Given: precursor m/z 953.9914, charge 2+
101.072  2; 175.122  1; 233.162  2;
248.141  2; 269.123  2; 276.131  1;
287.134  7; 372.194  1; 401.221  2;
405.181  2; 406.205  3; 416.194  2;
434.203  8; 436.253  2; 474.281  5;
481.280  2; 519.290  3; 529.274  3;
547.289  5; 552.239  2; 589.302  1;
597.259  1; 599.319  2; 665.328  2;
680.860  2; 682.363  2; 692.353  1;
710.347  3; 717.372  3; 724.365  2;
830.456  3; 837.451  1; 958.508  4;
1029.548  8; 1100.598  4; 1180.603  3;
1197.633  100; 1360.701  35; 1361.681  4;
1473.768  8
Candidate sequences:
  SAQFLYPAAQLQDLWR: 99%
Elemental formula: C89H131N23O24
Precursor error: -2.9 ppm
Bond coverage: 12 of 15
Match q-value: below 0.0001
Labelled peaks:
- y1, 175.122
- y3, 474.281
- y4, 589.302
- y5, 717.372
- y6, 830.456
- y7, 958.508
- y8, 1029.548
- y9, 1100.598
- y10, 1197.633
- y10^2, 599.319
- y11, 1360.701
- y11^2, 680.860
- y12, 1473.768
- b3, 287.134
- b4, 434.203
- b5, 547.289
- b6, 710.347
- y10-17, 1180.603
- b3-18, 269.123
- b4-18, 416.194
- b5-18, 529.274
- b6-18, 692.353
- a4, 406.205
- a5, 519.290
- int(PAAQL), 481.280
- Q immonium, 101.072

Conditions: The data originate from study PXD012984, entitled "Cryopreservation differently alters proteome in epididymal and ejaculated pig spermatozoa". Source organism: Sus scrofa domesticus. The sample: material: spermatozoa. Digested with trypsin. Source instrument: TripleTOF 5600.